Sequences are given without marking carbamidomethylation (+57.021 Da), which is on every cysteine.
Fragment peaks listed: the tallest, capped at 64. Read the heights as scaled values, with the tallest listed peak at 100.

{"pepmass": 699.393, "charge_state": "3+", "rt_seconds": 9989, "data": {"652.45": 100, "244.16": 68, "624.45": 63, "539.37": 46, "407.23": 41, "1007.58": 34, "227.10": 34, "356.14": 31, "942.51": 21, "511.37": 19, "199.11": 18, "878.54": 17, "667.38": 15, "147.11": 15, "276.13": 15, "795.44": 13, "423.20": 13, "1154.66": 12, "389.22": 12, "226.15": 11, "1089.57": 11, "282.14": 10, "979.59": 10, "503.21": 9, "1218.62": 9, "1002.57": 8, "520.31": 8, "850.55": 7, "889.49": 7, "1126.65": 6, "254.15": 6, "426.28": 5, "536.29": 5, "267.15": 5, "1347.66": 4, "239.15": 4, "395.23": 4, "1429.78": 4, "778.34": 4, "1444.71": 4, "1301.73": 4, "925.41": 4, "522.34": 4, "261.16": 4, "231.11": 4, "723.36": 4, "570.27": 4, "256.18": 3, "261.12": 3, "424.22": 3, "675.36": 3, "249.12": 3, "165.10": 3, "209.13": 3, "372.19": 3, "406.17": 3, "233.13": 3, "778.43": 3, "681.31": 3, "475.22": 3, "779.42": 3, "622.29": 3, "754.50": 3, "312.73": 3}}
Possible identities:
1) VRLGLIPEEFFQFLYPK 0.99
Mods: none; Elemental formula: C104H154N22O24; Calculated monoisotopic mass: 2095.1506 Da; Share of listed intensity explained: 88%; Cleavages seen: 14 of 16; Protein: ATP synthase peripheral stalk subunit b, mitochondrial (Atp5pb, Q9CQQ7); Location: 54-70; Measured neutral mass: 2095.157 Da; Residues whose order the peaks leave open: V1-R2, L3-G4
Matched peaks: y1 = 147.11; int. PE-CO = 199.11; y2-H2O = 226.15; int. PE = 227.10; int. YP-CO = 233.13; b2-NH3 = 239.15; y2 = 244.16; b2 = 256.18; int. YP = 261.12; int. FL = 261.16; int. FQ = 276.13; int. PEE = 356.14; y3-H2O = 389.22; y3 = 407.23; int. FFQ = 423.20; b4 = 426.28; int. PEEF = 503.21; a5 = 511.37; y4 = 520.31; b5-NH3 = 522.34; b5 = 539.37; int. FFQF = 570.27; a6 = 624.45; b6 = 652.45; y5 = 667.38; int. PEEFFQ = 778.34; y6 = 795.44; a8 = 850.55; b8 = 878.54; y7 = 942.51; a9 = 979.59; b9 = 1007.58; y8 = 1089.57; a10 = 1126.65; b10 = 1154.66; y9 = 1218.62; b11 = 1301.73; y10 = 1347.66; b12 = 1429.78; y11 = 1444.71

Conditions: The biological source of the sample is Mus musculus. Experimental condition: genotype: wild type. Digestion protease: trypsin. MS/MS on Q Exactive Plus, fragmentation by HCD.